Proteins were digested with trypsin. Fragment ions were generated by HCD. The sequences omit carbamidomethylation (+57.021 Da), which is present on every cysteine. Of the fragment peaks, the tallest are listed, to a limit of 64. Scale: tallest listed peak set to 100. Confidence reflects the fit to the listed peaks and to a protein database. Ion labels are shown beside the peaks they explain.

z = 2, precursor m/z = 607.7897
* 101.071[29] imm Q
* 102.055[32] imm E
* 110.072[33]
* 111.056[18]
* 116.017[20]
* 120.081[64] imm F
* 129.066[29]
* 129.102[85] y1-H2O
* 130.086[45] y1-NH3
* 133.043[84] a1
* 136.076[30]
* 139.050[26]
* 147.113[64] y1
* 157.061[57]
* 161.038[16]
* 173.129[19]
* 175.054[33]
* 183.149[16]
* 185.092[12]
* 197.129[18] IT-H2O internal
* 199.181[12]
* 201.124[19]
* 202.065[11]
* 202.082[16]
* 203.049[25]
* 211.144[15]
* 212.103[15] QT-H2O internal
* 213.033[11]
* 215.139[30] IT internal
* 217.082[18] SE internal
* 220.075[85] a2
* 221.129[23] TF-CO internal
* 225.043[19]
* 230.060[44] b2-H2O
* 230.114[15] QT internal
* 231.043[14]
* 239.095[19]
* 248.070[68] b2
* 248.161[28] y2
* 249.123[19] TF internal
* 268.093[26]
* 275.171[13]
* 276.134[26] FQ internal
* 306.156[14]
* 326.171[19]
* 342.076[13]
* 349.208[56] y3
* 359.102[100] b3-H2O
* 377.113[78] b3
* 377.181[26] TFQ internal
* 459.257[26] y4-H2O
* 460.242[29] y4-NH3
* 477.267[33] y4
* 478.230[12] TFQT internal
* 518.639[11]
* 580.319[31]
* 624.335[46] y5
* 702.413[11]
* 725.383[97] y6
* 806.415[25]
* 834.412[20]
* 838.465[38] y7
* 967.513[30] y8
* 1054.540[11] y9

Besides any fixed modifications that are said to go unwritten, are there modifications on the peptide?
No reportable modification.

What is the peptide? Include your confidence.
CSEITFQTTK (99%)

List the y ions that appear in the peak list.
y1, y2, y3, y4, y5, y6, y7, y8 and y9.

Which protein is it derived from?
Diacylglycerol kinase alpha (Dgka, O88673), residues 677 to 686.

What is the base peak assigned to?
The signal at m/z 359.102 is annotated b3-H2O: the first 3 residues (CSE), charge 1+ after loss of water.